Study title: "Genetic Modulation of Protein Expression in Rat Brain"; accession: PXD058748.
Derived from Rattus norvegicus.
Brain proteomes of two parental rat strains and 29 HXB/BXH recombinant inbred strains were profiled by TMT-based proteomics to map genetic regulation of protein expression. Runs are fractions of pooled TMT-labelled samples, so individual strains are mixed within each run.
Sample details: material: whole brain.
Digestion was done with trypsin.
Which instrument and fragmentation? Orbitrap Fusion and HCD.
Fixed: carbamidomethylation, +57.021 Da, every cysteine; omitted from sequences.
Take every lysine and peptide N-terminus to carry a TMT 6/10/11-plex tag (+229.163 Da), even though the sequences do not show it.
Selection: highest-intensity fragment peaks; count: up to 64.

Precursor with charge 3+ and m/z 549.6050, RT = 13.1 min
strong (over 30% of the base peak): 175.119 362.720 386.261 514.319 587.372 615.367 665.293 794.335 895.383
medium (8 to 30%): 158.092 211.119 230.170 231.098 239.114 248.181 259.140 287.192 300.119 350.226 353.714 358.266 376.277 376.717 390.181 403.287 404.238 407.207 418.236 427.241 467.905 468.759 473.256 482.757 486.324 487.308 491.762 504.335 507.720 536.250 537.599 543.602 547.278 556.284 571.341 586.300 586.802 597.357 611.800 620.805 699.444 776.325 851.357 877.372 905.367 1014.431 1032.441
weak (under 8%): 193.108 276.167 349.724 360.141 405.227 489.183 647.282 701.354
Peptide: GVQTHTEEEMTR
Probability correct: 99%
Mods: only the fixed ones
Calculated mass: 1645.7933 Da
Explained intensity: 75%
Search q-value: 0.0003
Explained peaks:
* 158.092 = y1-NH3
* 175.119 = y1
* 211.119 = int TH-CO
* 230.170 = intact tag
* 231.098 = int TE
* 239.114 = int TH
* 259.140 = y2-NH3
* 276.167 = y2
* 287.192 = b1
* 358.266 = a2
* 360.141 = int TEE
* 376.717 = b5 2+
* 386.261 = b2
* 390.181 = y3-NH3
* 407.207 = y3
* 418.236 = b6-H2O 2+
* 427.241 = b6 2+
* 482.757 = b7-H2O 2+
* 486.324 = a3
* 489.183 = int TEEE
* 491.762 = b7 2+
* 507.720 = y8-H2O 2+
* 514.319 = b3
* 536.250 = y4
* 543.602 = prec-H2O 3+
* 547.278 = b8-H2O 2+
* 556.284 = b8 2+
* 587.372 = a4
* 597.357 = b4-H2O
* 611.800 = b9-H2O 2+
* 615.367 = b4
* 620.805 = b9 2+
* 647.282 = y5-H2O
* 665.293 = y5
* 776.325 = y6-H2O
* 794.335 = y6
* 877.372 = y7-H2O
* 895.383 = y7
* 1014.431 = y8-H2O
* 1032.441 = y8